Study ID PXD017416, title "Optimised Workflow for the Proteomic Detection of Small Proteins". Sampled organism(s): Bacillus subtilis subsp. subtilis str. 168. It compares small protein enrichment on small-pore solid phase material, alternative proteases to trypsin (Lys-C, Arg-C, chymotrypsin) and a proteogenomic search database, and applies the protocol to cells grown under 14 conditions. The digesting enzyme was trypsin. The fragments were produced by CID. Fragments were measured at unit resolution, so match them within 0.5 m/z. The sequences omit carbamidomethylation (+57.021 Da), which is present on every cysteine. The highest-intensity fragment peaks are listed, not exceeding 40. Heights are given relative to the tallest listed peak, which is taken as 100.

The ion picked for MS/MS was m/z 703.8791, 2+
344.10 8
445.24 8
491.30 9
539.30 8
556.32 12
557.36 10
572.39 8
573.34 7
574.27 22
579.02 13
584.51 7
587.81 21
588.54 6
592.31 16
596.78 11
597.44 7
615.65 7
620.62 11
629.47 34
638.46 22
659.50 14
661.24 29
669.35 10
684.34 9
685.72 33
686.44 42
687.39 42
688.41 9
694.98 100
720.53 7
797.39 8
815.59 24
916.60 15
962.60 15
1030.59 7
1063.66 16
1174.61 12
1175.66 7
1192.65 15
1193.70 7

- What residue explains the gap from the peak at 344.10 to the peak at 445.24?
  Difference 101.14, in line with threonine (T) (residue mass 101.05).

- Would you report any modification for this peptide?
  Nope.

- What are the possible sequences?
  - TLETFKPVNSGTL, 99%

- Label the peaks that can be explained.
  precursor-H2O^2 694.98 | y7 687.39 | b12-H2O^2 629.47 | y8 815.59 | b12^2 638.46 | b5-H2O 574.27 | b11^2 or y11-H2O^2 587.81 | y10 1063.66 | b5 592.31 | y9 962.60 | b8 916.60 | y11 1192.65 | b11 1174.61 | y11^2 596.78 | y7-H2O 669.35 | y5 491.30 | y7 iso1 688.41 | y6-H2O 572.39 | b4 445.24 | y8-H2O 797.39 | b3 344.10 | y11 iso1 1193.70 | b9 1030.59 | b6 720.53

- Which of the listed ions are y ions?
  y5, y7, y8, y9, y10 and y11.